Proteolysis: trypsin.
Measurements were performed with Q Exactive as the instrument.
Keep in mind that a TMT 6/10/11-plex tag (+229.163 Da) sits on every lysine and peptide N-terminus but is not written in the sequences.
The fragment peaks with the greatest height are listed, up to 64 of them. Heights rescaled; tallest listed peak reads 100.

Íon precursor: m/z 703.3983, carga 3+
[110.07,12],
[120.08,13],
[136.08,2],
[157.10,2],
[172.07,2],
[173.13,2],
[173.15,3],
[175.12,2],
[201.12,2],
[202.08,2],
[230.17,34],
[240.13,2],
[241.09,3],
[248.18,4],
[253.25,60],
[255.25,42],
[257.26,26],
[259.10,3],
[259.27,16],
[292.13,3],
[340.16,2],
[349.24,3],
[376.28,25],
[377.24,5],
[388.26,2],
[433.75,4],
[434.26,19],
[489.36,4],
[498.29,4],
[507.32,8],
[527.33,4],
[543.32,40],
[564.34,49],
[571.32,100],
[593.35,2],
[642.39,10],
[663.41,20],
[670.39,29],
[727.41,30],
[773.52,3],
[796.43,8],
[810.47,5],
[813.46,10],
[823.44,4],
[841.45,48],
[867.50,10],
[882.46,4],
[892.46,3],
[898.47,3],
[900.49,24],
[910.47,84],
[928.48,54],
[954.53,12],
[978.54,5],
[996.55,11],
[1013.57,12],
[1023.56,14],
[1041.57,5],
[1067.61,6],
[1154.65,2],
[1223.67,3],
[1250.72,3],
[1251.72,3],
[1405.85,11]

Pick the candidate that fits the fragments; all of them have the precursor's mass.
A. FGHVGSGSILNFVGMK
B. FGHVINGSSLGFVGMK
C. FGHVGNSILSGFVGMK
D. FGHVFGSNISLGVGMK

Answer: C
The matched b and y ions number 10 for A, 14 for B, 17 for C and 8 for D.

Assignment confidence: 99%
Labelled peaks:
571.32,b(3)
910.47,b(7)-H2O
928.48,b(7)
564.34,y(3)
841.45,b(6)
543.32,a(3)
230.17,tag ion
727.41,b(5)
670.39,b(4)
376.28,y(1)
900.49,a(7)
663.41,y(4)
434.26,b(2)
1023.56,b(8)-H2O
120.08,immonium F
110.07,immonium H
954.53,y(7)
1013.57,a(8)
867.50,y(6)
642.39,a(4)
813.46,a(6)
507.32,y(2)
1067.61,y(8)
377.24,b(1)
810.47,y(5)
1041.57,b(8)
823.44,b(6)-H2O
241.09,int. GNS-H2O
292.13,int. SGF
259.10,int. GNS
1223.67,b(10)-H2O
349.24,a(1)
202.08,int. NS
173.13,int. SI-CO
172.07,int. GN
157.10,int. VG
1154.65,b(9)
201.12,int. SI